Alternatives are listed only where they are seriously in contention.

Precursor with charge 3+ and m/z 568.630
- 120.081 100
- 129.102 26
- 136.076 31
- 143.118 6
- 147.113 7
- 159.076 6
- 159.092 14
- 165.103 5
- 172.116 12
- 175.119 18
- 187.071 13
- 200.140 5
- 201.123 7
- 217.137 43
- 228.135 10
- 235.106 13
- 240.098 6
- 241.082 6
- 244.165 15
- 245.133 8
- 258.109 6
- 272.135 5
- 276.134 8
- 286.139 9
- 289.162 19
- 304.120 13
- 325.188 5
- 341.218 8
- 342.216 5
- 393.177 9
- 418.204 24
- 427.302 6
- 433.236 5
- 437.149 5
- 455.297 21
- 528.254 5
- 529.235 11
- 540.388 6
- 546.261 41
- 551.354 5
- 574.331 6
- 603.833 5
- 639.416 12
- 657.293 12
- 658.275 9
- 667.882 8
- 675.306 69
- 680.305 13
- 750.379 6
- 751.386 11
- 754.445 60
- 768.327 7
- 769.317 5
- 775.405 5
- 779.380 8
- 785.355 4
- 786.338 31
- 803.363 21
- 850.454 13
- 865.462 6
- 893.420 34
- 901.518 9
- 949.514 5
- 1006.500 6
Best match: KVNLLADFQEQENR (prob. 0.90); alternatively KVNILADFQEQENR (prob. 0.10)
Modified residues: none
Molecular formula: C73H118N22O25
Calculated monoisotopic mass: 1702.8638 Da
Explained intensity: 61%
Neutral mass: 1702.868 Da
Peak assignments (first sequence): immonium F at 120.081; y5 at 675.306; b7 at 754.445; y4 at 546.261; y6-NH3 at 786.338; y3 at 418.204; b4 at 455.297; y6 at 803.363; y2 at 289.162; y1 at 175.119; int. AD at 187.071; y5-H2O at 657.293; b6 at 639.416; y4-NH3 at 529.235; int. NL at 228.135; b8 at 901.518; y5-NH3 at 658.275; y6-H2O^2+ at 393.177; int. NLL at 341.218; y13-H2O^2+ at 779.380; int. FQ at 276.134; int. AD-CO at 159.076; int. QE-H2O at 240.098; int. QE at 258.109; a4 at 427.302; y4-H2O at 528.254; y2-NH3 at 272.135; b3-NH3 at 325.188; b3 at 342.216; b5-NH3 at 551.354; int. NL-CO at 200.140; y6-H2O at 785.355

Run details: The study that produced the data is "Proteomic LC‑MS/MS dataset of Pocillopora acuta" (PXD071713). The origin of the sample is Pocillopora acuta. Recorded for this sample: material: whole larvae (pool of 10); time: stage 4 settler. The proteins were cleaved with trypsin. Instrument used: Q Exactive HF. Fragmentation used: HCD.